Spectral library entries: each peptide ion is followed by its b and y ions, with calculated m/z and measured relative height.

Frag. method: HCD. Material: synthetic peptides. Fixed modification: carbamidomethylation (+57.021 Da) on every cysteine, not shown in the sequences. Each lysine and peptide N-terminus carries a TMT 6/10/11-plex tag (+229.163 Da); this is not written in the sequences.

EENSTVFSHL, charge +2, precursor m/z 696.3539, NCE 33
BEGIN PEAKS
269.1608 ... 100 y2
356.1928 ... 46 y3
359.2128 ... 7 b1
488.2554 ... 6 b2
503.2613 ... 21 y4
602.2983 ... 9 b3
630.8065 ... 41 b9 2+
689.3303 ... 15 b4
790.3781 ... 46 b5
889.4465 ... 96 b6
1036.5149 ... 54 b7
1123.5469 ... 72 b8
END PEAKS

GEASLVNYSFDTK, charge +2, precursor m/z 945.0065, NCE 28
BEGIN PEAKS
416.2343 ... 20 b2
477.3234 ... 100 y2
687.3875 ... 40 b5
786.4559 ... 40 b6
826.4508 ... 20 y5
1103.5570 ... 40 y7
1412.6896 ... 40 b11
END PEAKS

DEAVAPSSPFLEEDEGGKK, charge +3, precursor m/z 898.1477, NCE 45
BEGIN PEAKS
345.1971 ... 51 b1
376.2757 ... 19 y1
424.2919 ... 4 y4 2+
474.2397 ... 83 b2
488.8132 ... 4 y5 2+
545.2769 ... 100 b3
644.3453 ... 65 b4
715.3824 ... 43 b5
733.5336 ... 2 y2
790.5551 ... 1 y3
847.5765 ... 4 y4
853.9719 ... 1 y11 2+
899.4672 ... 2 b7
976.6191 ... 3 y5
986.4992 ... 2 b8
1091.6461 ... 2 y6
1220.6887 ... 1 y7
1349.7313 ... 2 y8
END PEAKS

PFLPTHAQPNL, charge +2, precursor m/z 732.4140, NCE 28
BEGIN PEAKS
246.1448 ... 6 y2
343.1976 ... 64 y3
461.7710 ... 16 b6 2+
471.2562 ... 5 y4
474.2914 ... 2 b2
497.2896 ... 29 b7 2+
561.3189 ... 100 b8 2+
587.3754 ... 13 b3
609.8453 ... 3 b9 2+
666.8668 ... 17 b10 2+
679.3522 ... 2 y6
785.4759 ... 8 b5
877.4526 ... 2 y8
922.5348 ... 9 b6
993.5719 ... 12 b7
1121.6305 ... 32 b8
END PEAKS

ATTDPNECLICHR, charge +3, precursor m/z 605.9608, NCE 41
BEGIN PEAKS
175.1190 ... 22 y1
301.2073 ... 10 b1
312.1779 ... 9 y2
402.2550 ... 10 b2
472.2085 ... 20 y3
503.3027 ... 10 b3
585.2926 ... 21 y4
618.3297 ... 100 b4
698.3766 ... 13 y5
715.3824 ... 3 b5
829.4253 ... 6 b6
858.4073 ... 9 y6
958.4679 ... 3 b7
987.4499 ... 4 y7
1101.4928 ... 3 y8
END PEAKS

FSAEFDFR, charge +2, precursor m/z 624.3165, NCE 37
BEGIN PEAKS
175.1190 ... 14 y1
322.1874 ... 100 y2
377.2386 ... 9 b1
464.2707 ... 6 b2
535.3077 ... 7 b3
584.2827 ... 4 y4
664.3503 ... 18 b4
784.3624 ... 1 y6
811.4188 ... 5 b5
871.3945 ... 5 y7
926.4457 ... 44 b6
END PEAKS

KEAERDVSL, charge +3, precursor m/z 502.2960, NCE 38
BEGIN PEAKS
132.1019 ... 64 y1
219.1339 ... 100 y2
294.2177 ... 32 b1 2+
358.7390 ... 59 b2 2+
394.2575 ... 41 b3 2+
458.7788 ... 82 b4 2+
589.3304 ... 23 y5
594.3429 ... 27 b6 2+
643.8771 ... 9 b7 2+
687.3931 ... 9 b8 2+
718.3730 ... 9 y6
789.4101 ... 27 y7
918.4527 ... 18 y8
END PEAKS

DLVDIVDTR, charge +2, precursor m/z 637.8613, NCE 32
BEGIN PEAKS
175.1190 ... 6 y1
276.1666 ... 100 y2
345.1971 ... 8 b1
458.2812 ... 7 b2
557.3496 ... 8 b3
603.3461 ... 14 y5
672.3766 ... 34 b4
718.3730 ... 2 y6
785.4606 ... 11 b5
817.4414 ... 2 y7
884.5291 ... 6 b6
930.5255 ... 4 y8
999.5560 ... 46 b7
1100.6036 ... 1 b8
END PEAKS

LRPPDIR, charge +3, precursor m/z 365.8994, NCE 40
BEGIN PEAKS
175.1190 ... 47 y1
250.1813 ... 5 b2 2+
250.6450 ... 1 y4 2+
288.2030 ... 100 y2
298.7077 ... 5 b3 2+
299.1714 ... 3 y5 2+
343.2543 ... 18 b1
347.2341 ... 2 b4 2+
377.2219 ... 3 y6 2+
403.2299 ... 5 y3
404.7476 ... 13 b5 2+
500.2827 ... 11 y4
597.3355 ... 9 y5
END PEAKS

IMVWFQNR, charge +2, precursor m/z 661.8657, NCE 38
BEGIN PEAKS
175.1190 ... 64 y1
289.1619 ... 11 y2
343.2543 ... 80 b1
417.2205 ... 8 y3
474.2948 ... 72 b2
564.2889 ... 18 y4
573.3632 ... 100 b3
750.3682 ... 33 y5
759.4425 ... 69 b4
849.4366 ... 27 y6
906.5109 ... 31 b5
980.4771 ... 68 y7
1034.5695 ... 9 b6
1148.6124 ... 9 b7
END PEAKS

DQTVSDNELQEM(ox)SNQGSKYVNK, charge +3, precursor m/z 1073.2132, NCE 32
BEGIN PEAKS
345.1971 ... 78 b1
376.2757 ... 76 y1
473.2557 ... 35 b2
490.3187 ... 61 y2
555.3578 ... 20 y5 2+
574.3034 ... 50 b3
589.3871 ... 35 y3
598.8738 ... 13 y6 2+
627.3845 ... 50 y7 2+
673.3718 ... 76 b4
691.4138 ... 35 y8 2+
748.4353 ... 46 y9 2+
752.4504 ... 35 y4
760.4039 ... 20 b5
791.9513 ... 37 y10 2+
865.4690 ... 28 y11 2+
875.4308 ... 100 b6
929.9903 ... 22 y12 2+
989.4737 ... 15 b7
994.0196 ... 19 y13 2+
1050.5616 ... 15 y14 2+
1109.7083 ... 7 y5
1118.5164 ... 37 b8
1172.1044 ... 30 y16 2+
1231.6003 ... 28 b9
1233.5946 ... 6 b18 2+
1253.7618 ... 24 y7
1273.1339 ... 7 y18 2+
1359.6589 ... 11 b10
1364.6604 ... 6 b20 2+
1381.8203 ... 6 y8
1488.7015 ... 9 b11
END PEAKS

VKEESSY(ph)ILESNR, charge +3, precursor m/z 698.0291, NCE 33
BEGIN PEAKS
175.1190 ... 78 y1
289.1619 ... 21 y2
329.2386 ... 27 b1
343.7519 ... 26 b2 2+
376.1939 ... 100 y3
408.2732 ... 64 b3 2+
472.7945 ... 73 b4 2+
505.2365 ... 35 y4
516.3105 ... 40 b5 2+
559.8265 ... 32 b6 2+
618.3206 ... 20 y5
681.3414 ... 52 b7 2+
731.4046 ... 15 y6
737.8834 ... 58 b8 2+
794.4254 ... 39 b9 2+
858.9467 ... 43 b10 2+
882.4244 ... 10 y12 2+
959.4842 ... 41 b12 2+
1061.4663 ... 16 y8
1148.4983 ... 14 y9
END PEAKS

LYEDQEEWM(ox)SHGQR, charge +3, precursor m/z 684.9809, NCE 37
BEGIN PEAKS
175.1190 ... 24 y1
249.1326 ... 12 y4 2+
292.6486 ... 6 y5 2+
303.1775 ... 7 y2
343.2543 ... 35 b1
360.1990 ... 43 y3
366.1663 ... 5 y6 2+
459.2060 ... 4 y7 2+
497.2579 ... 27 y4
506.3176 ... 43 b2
584.2899 ... 58 y5
635.3602 ... 51 b3
731.3253 ... 17 y6
750.3871 ... 100 b4
878.4457 ... 41 b5
917.4047 ... 10 y7
1007.4883 ... 35 b6
1046.4473 ... 5 y8
1136.5309 ... 35 b7
1175.4899 ... 2 y9
1322.6102 ... 3 b8
END PEAKS